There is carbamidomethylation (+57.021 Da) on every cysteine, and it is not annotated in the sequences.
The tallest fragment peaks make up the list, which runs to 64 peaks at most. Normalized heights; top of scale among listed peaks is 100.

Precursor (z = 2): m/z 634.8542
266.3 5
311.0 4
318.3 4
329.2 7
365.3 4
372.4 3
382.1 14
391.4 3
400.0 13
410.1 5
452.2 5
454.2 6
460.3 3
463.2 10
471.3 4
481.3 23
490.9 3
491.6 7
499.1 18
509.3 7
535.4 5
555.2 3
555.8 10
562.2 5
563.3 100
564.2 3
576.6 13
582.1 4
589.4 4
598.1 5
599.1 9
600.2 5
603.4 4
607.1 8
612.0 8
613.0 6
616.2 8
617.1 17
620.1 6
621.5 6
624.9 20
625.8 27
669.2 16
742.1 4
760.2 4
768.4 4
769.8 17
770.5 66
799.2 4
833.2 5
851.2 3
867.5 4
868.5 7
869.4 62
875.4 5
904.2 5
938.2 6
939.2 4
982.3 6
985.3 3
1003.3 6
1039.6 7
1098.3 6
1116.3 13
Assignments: 365.3 (y3 +VLK[Label:13C(6)]); 452.2 (y4 +S); 509.3 (y5 +G); 669.2 (y6 +C); 770.5 (y7 +T); 869.4 (y8 +V); 555.8 (y11++ +AGL); 599.1 (y12++ +S); 400.0 (b5); 499.1 (b6 +V); 760.2 (b8 +TC); 904.2 (b10 +GS); 1003.3 (b11 +V); 1116.3 (b12 +L); 382.1 (b5-H2O); 481.3 (b6-H2O); 582.1 (b7-H2O); 742.1 (b8-H2O); 799.2 (b9-H2O); 985.3 (b11-H2O); 625.8 (precursor-H2O++)
Candidates, best first:
1) ASAGLVTCGSVLK[Label:13C(6)]: 0.99
Precursor error: +2.9 ppm
From protein: Stromal cell-derived factor 2-like protein 1 (Sdf2l1, Q9ESP1)
Position in protein: 31-43
Species: Mus musculus
Order taken from the database: A3-L5

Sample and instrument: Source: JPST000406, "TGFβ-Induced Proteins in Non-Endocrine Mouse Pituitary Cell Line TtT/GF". The sample derives from Mus musculus. Protein cleavage by trypsin. Note that the instrument was LTQ Orbitrap. Fragments were measured at unit resolution, so match them within 0.5 m/z.